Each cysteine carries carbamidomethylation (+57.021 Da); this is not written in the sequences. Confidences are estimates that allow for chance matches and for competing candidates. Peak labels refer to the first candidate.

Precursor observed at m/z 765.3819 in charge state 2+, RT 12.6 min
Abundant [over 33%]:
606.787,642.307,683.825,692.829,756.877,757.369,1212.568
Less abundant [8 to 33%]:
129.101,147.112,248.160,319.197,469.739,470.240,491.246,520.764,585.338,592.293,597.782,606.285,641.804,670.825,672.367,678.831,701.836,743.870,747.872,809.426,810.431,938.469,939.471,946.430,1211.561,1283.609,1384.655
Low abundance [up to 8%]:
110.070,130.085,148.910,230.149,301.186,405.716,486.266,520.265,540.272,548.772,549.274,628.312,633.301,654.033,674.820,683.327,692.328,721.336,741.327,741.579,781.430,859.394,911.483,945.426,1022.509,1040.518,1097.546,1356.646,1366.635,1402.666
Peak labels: 147.112 y1 +K; 248.160 y2 +T; 319.197 y3 +A; 491.246 y5 +GD; 592.293 y6 +T; 721.336 y7 +E; 945.426 y9 +SH; 486.266 b4; 585.338 b5 +V; 672.367 b6 +S; 809.426 b7 +H; 938.469 b8 +E; 469.739 b8 2+; 520.265 b9 2+ +T; 548.772 b10 2+ +G; 1211.561 b11 +D; 606.285 b11 2+; 641.804 b12 2+ +A; 692.328 b13 2+ +T; 129.101 y1-H2O; 130.085 y1-NH3; 230.149 y2-H2O; 301.186 y3-H2O; 683.327 b13-H2O 2+; 781.430 a7; 110.070 H immonium; 549.274 b10 2+ isotope
Hits:
#1 RISEVSHETGDATK: 0.99
Theoretical neutral mass: 1528.7481 Da
Mass error: +0.7 ppm
Intensity explained: 28%
From protein: Uncharacterized protein (TGME49_255160, S8F0C2)
Protein's organism: Toxoplasma gondii
Residues the ladder does not order: R1-E4

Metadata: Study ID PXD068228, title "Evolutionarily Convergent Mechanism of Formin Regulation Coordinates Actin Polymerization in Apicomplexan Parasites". This one is from Toxoplasma gondii ME49. Experimental condition: strain: ME49; extract: in-gel tryptic digest. Proteolysis: trypsin. Acquired on Orbitrap Eclipse.